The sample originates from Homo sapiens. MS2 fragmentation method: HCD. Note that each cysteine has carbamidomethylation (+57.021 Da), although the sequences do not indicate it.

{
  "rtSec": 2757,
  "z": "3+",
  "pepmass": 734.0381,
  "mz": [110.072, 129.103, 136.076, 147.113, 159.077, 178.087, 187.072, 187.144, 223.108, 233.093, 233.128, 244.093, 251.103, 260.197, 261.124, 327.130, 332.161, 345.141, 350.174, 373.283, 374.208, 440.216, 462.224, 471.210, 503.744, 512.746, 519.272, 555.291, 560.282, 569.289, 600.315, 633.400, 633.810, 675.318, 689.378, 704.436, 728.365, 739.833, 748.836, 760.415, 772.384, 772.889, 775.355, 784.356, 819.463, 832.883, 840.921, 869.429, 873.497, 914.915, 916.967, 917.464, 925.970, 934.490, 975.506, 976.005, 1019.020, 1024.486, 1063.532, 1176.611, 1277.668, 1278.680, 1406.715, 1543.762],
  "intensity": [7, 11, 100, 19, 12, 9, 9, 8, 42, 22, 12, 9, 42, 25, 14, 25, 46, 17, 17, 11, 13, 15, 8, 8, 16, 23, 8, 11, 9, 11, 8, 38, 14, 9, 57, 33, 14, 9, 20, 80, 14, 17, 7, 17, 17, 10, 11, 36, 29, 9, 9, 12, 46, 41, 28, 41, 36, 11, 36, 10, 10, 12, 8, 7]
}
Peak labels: 147.113 y1 | 260.197 y2 | 373.283 y3 | 187.144 y3++ | 633.400 y5 | 704.436 y6 | 819.463 y7 | 934.490 y8 | 1063.532 y9 | 1176.611 y10 | 1277.668 y11 | 1406.715 y12 | 1543.762 y13 | 772.384 y13++ | 840.921 y14++ | 869.429 y15++ | 925.970 y16++ | 975.506 y17++ | 1019.020 y18++ | 251.103 b2 | 350.174 b3 | 462.224 b8++ | 1024.486 b9 | 512.746 b9++ | 569.289 b10++ | 633.810 b11++ | 748.836 b13++ | 784.356 b14++ | 832.883 b15++ | 129.103 y1-H2O | 917.464 y8-NH3 | 916.967 y16-H2O++ | 233.093 b2-H2O | 332.161 b3-H2O | 503.744 b9-H2O++ | 560.282 b10-H2O++ | 739.833 b13-H2O++ | 775.355 b14-H2O++ | 223.108 a2 | 728.365 precursor-NH3+++ | 159.077 internal DA-CO | 187.072 internal DA | 233.128 internal PY-CO | 261.124 internal PY | 374.208 internal PYI | 110.072 immonium H | 136.076 immonium Y | 772.889 y13++ 13C | 976.005 y17++ 13C | 1278.680 y11 13C
Match: YSVIGHHETLEDDAPYILK
Assignment confidence: confident
PTMs: none | Elemental formula: C100H150N24O32 | Intensity explained: 78% | Cleavages seen: 18 of 18 | Source protein: Carbohydrate sulfotransferase 10 (CHST10, O43529) | Protein positions: 277-295 | Taxon: Homo sapiens | Observed mass: 2199.092 Da